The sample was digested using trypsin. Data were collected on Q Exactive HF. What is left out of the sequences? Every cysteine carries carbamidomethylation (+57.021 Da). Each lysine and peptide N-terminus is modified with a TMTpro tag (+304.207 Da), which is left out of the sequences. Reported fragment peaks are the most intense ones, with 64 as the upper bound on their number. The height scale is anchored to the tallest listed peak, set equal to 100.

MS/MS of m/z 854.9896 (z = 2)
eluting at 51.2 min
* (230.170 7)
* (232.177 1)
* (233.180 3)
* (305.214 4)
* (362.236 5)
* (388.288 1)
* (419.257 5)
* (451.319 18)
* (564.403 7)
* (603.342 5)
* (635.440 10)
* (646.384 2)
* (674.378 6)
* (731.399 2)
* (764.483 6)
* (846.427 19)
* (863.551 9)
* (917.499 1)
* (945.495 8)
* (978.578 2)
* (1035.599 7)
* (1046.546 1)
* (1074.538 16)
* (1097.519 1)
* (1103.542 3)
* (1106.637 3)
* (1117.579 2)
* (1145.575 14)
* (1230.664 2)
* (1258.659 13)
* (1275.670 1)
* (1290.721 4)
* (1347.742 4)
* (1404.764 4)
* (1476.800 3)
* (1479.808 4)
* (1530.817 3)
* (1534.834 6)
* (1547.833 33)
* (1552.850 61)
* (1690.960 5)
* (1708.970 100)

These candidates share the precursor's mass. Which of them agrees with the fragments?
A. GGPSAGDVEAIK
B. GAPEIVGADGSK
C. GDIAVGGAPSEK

It's A: GGPSAGDVEAIK. Matched b and y ions stand at 20 for A, 5 for B and 5 for C.

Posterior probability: 99%
Peak assignments: 451.319 (y1 +K) | 564.403 (y2 +I) | 635.440 (y3 +A) | 764.483 (y4 +E) | 863.551 (y5 +V) | 978.578 (y6 +D) | 1035.599 (y7 +G) | 1106.637 (y8 +A) | 1290.721 (y10 +PS) | 1347.742 (y11 +G) | 362.236 (b1 +G) | 419.257 (b2 +G) | 603.342 (b4 +PS) | 674.378 (b5 +A) | 731.399 (b6 +G) | 846.427 (b7 +D) | 945.495 (b8 +V) | 1074.538 (b9 +E) | 1145.575 (b10 +A) | 1258.659 (b11 +I) | 646.384 (a5) | 917.499 (a8) | 1046.546 (a9) | 1117.579 (a10) | 1230.664 (a11) | 1708.970 (p) | 305.214 (intact tag)